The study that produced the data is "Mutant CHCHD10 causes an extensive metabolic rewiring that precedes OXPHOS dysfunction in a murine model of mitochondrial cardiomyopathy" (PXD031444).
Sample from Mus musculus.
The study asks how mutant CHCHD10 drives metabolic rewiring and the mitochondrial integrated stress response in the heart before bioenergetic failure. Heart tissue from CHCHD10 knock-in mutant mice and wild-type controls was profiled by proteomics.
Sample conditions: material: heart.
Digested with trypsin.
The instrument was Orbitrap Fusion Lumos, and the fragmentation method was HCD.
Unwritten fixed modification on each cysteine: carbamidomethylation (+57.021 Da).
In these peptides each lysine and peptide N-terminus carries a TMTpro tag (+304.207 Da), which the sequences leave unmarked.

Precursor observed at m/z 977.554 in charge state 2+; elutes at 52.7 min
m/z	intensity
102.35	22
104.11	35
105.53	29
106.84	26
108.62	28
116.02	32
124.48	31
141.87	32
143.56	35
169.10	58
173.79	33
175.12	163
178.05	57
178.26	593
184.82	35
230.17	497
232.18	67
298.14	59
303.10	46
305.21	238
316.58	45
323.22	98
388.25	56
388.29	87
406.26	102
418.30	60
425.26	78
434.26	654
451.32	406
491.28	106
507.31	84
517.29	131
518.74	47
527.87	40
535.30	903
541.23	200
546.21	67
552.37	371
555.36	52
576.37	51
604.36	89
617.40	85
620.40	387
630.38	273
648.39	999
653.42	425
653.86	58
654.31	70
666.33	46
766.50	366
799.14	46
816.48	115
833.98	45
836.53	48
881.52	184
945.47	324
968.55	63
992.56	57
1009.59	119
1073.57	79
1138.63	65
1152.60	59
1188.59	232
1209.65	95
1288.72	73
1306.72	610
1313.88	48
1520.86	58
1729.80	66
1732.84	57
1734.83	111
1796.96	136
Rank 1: ETLPAEQDLTTK [firm]
Modified residues: only the fixed ones; Monoisotopic mass: 1953.0916 Da; Intensity explained: 66%; Bond coverage: 10 of 11; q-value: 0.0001; Source protein: Proteasome subunit alpha type-1 (Psma1, Q9R1P4); Location: 197-208; Species: Mus musculus; Neutral mass: 1953.093 Da; Order not fixed by the main ion series: P4-A5
Ions assigned: 648.39 b3; 535.30 b2; 434.26 b1; 1306.72 y9; 653.42 y3; 451.32 y1; 620.40 a3; 552.37 y2; 766.50 y4; 630.38 b3-18; 305.21 whole tag; 1188.59 b8; 541.23 internal PAEQD; 881.52 y5; 517.29 b2-18; 1009.59 y6; 816.48 b5; 406.26 a1; 507.31 a2; 1073.57 b7; 1288.72 y9-18; 654.31 internal PAEQDL; 1138.63 y7; 968.55 prec-18^2; 298.14 internal PAE; 169.10 internal PA; 653.86 y9^2; 1520.86 y11; 992.56 y6-17